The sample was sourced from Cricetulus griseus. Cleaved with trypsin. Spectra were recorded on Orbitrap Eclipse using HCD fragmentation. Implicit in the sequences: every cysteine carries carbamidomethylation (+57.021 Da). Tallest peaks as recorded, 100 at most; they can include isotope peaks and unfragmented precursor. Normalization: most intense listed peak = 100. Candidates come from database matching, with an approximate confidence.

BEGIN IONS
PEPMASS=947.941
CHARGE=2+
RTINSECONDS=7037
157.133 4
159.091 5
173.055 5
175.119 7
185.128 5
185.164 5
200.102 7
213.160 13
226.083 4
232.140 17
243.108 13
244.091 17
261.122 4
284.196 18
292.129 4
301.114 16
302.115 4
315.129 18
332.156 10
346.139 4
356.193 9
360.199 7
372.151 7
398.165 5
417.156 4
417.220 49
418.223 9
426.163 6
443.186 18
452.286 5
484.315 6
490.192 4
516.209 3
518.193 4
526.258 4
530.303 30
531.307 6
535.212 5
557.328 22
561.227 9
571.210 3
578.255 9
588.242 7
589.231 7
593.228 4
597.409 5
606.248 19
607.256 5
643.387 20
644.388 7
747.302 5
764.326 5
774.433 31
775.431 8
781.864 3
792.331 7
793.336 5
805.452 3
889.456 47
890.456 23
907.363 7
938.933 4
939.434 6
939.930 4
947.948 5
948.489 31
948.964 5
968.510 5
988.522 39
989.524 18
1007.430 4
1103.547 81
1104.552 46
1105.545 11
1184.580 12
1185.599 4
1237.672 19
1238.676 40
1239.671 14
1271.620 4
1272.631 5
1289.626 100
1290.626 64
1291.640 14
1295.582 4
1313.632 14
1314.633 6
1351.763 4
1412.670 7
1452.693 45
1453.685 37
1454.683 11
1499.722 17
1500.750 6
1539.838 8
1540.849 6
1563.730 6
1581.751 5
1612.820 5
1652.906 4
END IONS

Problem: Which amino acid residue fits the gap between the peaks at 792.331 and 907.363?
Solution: The distance between the peaks is 115.032, which fits the residue mass of aspartate (D), 115.027.

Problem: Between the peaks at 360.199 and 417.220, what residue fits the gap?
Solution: The interval measures 57.021 and matches glycine (G), residue mass 57.021.

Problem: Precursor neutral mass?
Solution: 1893.867 Da, from (m/z − 1.00728) × 2.

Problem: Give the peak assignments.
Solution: 175.119 is y1 +R | 232.140 is y2 +G | 360.199 is y3 +Q | 417.220 is y4 +G | 530.303 is y5 +L | 643.387 is y6 +L | 774.433 is y7 +M | 889.456 is y8 +D | 988.522 is y9 +V | 1103.547 is y10 +D | 1289.626 is y11 +W | 1452.693 is y12 +Y | 200.102 is b3 +AAG | 315.129 is b4 +D | 443.186 is b5 +Q | 606.248 is b6 +Y | 792.331 is b7 +W | 907.363 is b8 +D | 1271.620 is y11-H2O | 1563.730 is y13-NH3 | 781.864 is y13-H2O++ | 426.163 is b5-NH3 | 588.242 is b6-H2O | 589.231 is b6-NH3 | 578.255 is a6 | 938.933 is precursor-H2O++ | 939.434 is precursor-NH3++ | 173.055 is internal GD | 243.108 is internal GQG | 244.091 is internal DQ | 284.196 is internal LLG | 292.129 is internal QY | 301.114 is internal GDQ | 302.115 is internal WD | 356.193 is internal LGQG | 372.151 is internal AGDQ | 516.209 is internal WDVD | 159.091 is immonium W | 418.223 is y4 iso1 | 531.307 is y5 iso1 | 607.256 is b6 iso1 | 644.388 is y6 iso1 | 775.431 is y7 iso1 | 793.336 is b7 iso1 | 890.456 is y8 iso1 | 939.930 is precursor-NH3++ iso1 | 989.524 is y9 iso1 | 1104.552 is y10 iso1 | 1105.545 is y10 iso2 | 1272.631 is y11-H2O iso1 | 1290.626 is y11 iso1 | 1291.640 is y11 iso2 | 1453.685 is y12 iso1 | 1454.683 is y12 iso2

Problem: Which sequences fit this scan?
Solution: AAGDQYWDVDMLLGQGR - very high, 99%

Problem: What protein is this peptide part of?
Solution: Gag polyprotein (gag, A0A7T1TE35), residues 322 to 338; the same sequence is also encoded elsewhere (other genes: 1).

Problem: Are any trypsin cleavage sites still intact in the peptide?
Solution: None.

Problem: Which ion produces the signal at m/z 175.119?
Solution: That's y1 at m/z 175.119, in other words the last residue (R), charge 1+.